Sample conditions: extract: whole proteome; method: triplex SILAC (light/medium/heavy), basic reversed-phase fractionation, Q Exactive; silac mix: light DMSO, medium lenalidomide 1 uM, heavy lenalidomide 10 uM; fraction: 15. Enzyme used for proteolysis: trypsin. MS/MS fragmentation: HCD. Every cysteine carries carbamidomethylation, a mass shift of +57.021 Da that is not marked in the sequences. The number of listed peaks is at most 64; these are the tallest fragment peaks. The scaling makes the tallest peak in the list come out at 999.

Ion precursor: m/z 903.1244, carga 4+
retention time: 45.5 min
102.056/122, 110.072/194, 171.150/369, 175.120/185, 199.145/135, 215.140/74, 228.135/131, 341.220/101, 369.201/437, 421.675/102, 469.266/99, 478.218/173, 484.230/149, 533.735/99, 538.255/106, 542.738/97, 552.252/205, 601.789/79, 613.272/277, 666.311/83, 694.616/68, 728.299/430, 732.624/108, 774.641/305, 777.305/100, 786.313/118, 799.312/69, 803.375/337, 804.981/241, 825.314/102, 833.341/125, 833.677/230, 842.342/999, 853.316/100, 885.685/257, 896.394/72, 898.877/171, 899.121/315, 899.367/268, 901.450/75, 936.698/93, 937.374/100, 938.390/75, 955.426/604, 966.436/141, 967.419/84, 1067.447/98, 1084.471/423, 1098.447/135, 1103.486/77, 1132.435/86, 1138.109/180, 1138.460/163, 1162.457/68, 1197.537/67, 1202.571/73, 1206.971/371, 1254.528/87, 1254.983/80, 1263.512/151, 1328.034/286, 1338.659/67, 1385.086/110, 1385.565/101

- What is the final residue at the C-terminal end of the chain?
  Arginine (R)

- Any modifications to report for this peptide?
  No, nothing to report.

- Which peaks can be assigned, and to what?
  102.056 imm E, 110.072 imm H, 171.150 a2, 175.120 y1, 199.145 b2, 228.135 internal LN, 369.201 y3, 421.675 y7^2, 478.218 y8^2, 484.230 y4, 533.735 y9-H2O^2, 542.738 y9^2, 552.252 b9^2, 601.789 b10^2, 613.272 y5, 666.311 b11^2, 728.299 y6, 732.624 b17^3, 803.375 b7, 804.981 b19^3, 825.314 y7-NH3, 842.342 y7, 885.685 b21^3, 896.394 b14^2, 898.877 precursor-NH3^4, 899.121 precursor-NH3^4 iso1, 899.367 precursor-NH3^4 iso2, 938.390 y8-NH3, 955.426 y8, 966.436 b8, 1067.447 y9-NH3, 1084.471 y9, 1098.447 b17^2, 1103.486 b9, 1202.571 b10, 1206.971 b19^2, 1254.983 b20-NH3^2, 1263.512 b20^2, 1328.034 b21^2

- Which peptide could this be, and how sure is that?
  VVSMDRDYHVECYHCEDCGLELNDEDGHR, 0.99

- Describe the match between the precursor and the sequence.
  The computed m/z is 903.1185; the error is therefore +6.5 ppm.